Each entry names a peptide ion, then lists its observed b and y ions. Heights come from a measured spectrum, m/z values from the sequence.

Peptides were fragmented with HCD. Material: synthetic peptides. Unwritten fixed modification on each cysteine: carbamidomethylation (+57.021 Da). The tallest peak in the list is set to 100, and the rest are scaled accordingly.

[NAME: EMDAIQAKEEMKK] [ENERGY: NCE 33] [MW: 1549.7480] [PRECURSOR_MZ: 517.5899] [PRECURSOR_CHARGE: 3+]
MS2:
(147.113 30.0) y1, (261.090 3.0) b2, (275.208 10.0) y2, (396.718 5.0) y6++, (406.248 9.0) y3, (432.236 10.0) y7++, (496.266 21.0) y8++, (535.291 10.0) y4
(552.808 47.0) y9++, (573.261 1.0) b10++, (588.326 42.0) y10++, (645.840 100.0) y11++, (664.333 12.0) y5, (702.828 1.0) b12++, (711.360 8.0) y12++, (792.428 11.0) y6
(863.466 23.0) y7, (991.524 14.0) y8, (1016.472 3.0) b9, (1104.608 1.0) y9

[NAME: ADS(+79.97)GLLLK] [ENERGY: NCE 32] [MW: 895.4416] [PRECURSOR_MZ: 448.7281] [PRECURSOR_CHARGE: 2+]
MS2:
(147.113 100.0) y1, (187.071 51.0) b2, (260.197 93.0) y2, (354.070 7.0) b3, (373.281 71.0) y3, (411.091 3.0) b4, (486.365 18.0) y4, (524.175 6.0) b5
(543.386 46.0) y5, (710.385 35.0) y6, (825.412 10.0) y7

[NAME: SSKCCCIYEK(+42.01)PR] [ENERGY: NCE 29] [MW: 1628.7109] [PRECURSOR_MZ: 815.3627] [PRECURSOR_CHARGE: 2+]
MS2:
(175.119 4.0) y1, (272.172 43.0) y2, (303.166 14.0) b3, (442.277 37.0) y3, (463.197 27.0) b4, (571.320 29.0) y4, (623.228 6.0) b5, (664.283 11.0) y9++
(728.331 77.0) y10++, (734.383 74.0) y5, (771.847 21.0) y11++, (783.258 5.0) b6, (847.467 35.0) y6, (896.342 7.0) b7, (1007.498 44.0) y7, (1059.406 5.0) b8
(1167.529 78.0) y8, (1188.448 5.0) b9, (1327.559 100.0) y9, (1358.554 4.0) b10